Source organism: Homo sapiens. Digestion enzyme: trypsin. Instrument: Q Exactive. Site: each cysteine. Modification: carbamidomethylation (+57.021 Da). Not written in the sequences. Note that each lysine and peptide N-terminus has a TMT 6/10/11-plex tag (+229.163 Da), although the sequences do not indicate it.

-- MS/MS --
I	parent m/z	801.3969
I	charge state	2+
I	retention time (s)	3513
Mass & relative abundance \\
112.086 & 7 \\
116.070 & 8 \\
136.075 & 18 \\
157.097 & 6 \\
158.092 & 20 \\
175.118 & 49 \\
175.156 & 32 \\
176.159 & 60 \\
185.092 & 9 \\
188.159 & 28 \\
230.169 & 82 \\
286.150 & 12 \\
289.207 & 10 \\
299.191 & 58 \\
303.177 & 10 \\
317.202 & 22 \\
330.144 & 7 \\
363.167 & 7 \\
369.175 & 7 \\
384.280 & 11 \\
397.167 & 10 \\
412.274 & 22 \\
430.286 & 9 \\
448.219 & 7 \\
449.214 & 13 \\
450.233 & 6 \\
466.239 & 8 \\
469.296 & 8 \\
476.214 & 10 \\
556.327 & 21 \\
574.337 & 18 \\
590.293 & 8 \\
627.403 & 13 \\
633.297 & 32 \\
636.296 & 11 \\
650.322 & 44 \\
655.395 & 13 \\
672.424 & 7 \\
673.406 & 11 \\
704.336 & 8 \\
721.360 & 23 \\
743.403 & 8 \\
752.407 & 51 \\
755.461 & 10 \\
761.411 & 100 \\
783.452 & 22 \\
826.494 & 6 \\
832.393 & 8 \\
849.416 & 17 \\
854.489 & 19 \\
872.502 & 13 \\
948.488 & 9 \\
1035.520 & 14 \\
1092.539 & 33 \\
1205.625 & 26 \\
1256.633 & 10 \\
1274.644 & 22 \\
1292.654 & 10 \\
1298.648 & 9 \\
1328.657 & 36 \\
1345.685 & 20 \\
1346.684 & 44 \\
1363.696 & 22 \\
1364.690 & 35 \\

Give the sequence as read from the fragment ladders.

The precursor appears at m/z 801.3969 with charge 2+; its neutral mass is 1600.779 Da.

Beginning at water plus a proton (19.018), read the y ions from the C-terminus:
y1 175.118: +156.100 = R
y(n) 303.177: +128.059 = a gap, perhaps Q, or A + G
y(n) 466.239: +163.062 = Y
y(n) 650.322: +184.083 = a gap, perhaps P + S
y(n) 721.360: +71.038 = A
y(n) 849.416: +128.056 = Q
y(n) 948.488: +99.072 = V
y(n) 1035.520: +87.032 = S
y(n) 1092.539: +57.019 = G
y(n) 1205.625: +113.086 = L/I
Remainder from the last y ion to MH+: 396.16 = S(+79.97) with the terminal +229.16

Partial sequence: S[Phospho]LGSVQA<gap 184.083>Y<gap 128.059>R. I and L are not distinguished.

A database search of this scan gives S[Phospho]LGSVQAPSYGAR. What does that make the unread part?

- PS: calculated 184.085, observed 184.083
- GA: calculated 128.059, observed 128.059
Peptide mass: 1600.781 Da (calculated).

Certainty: 0.99
Peaks accounted for: 112.086: imm R-NH3; 136.075: imm Y; 157.097: internal-PS-CO; 158.092: y1-NH3; 175.118: y1; 185.092: internal-PS; 230.169: intact tag; 286.150: y3-NH3; 303.177: y3; 369.175: a1; 397.167: b1; 412.274: b2-H3PO4; 449.214: y4-NH3; 466.239: y4; 469.296: b3-H3PO4; 476.214: internal-PSYGA; 556.327: b4-H3PO4; 633.297: y6-NH3; 636.296: b4-H2O; 650.322: y6; 655.395: b5-H3PO4; 704.336: y7-NH3; 721.360: y7; 752.407: precursor-H3PO4^2+; 783.452: b6-H3PO4; 832.393: y8-NH3; 849.416: y8; 854.489: b7-H3PO4; 948.488: y9; 1035.520: y10; 1092.539: y11; 1205.625: y12